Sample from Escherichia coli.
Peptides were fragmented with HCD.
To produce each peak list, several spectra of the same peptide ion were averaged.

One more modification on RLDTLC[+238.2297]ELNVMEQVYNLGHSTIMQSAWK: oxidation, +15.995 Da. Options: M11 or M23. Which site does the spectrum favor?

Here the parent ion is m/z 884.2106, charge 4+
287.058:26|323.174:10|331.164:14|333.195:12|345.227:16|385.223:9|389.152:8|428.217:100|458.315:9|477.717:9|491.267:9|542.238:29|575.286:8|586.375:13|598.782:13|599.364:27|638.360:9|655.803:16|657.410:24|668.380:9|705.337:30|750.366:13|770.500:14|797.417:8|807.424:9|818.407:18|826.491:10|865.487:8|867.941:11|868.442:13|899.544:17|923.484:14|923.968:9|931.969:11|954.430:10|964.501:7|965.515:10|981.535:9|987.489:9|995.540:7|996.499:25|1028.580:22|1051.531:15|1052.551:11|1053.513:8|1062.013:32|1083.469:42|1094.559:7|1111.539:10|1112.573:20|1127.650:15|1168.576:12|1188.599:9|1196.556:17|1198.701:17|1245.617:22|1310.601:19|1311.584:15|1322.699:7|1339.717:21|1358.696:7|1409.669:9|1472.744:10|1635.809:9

The ion evidence from y14++ at 818.407, y17++ at 996.499 and y11+ at 1245.617 matches a modified M11 and not a modification on M23. The modification is assigned to M11: RLDTLC[+238.2297]ELNVM[+15.9949]EQVYNLGHSTIMQSAWK.

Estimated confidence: confident
What each peak is: 333.20 -> y2+, 385.22 -> b3+, 491.27 -> y4+, 750.37 -> y6+, 818.41 -> y14++, 867.94 -> y15++, 868.44 -> y15++ 13C, 931.97 -> y16++, 964.50 -> y8+, 987.49 -> y17-H2O++, 996.50 -> y17++, 1051.53 -> y9+, 1052.55 -> y9+ 13C, 1188.60 -> y10+, 1245.62 -> y11+, 1358.70 -> y12+, 1472.74 -> y13+, 1635.81 -> y14+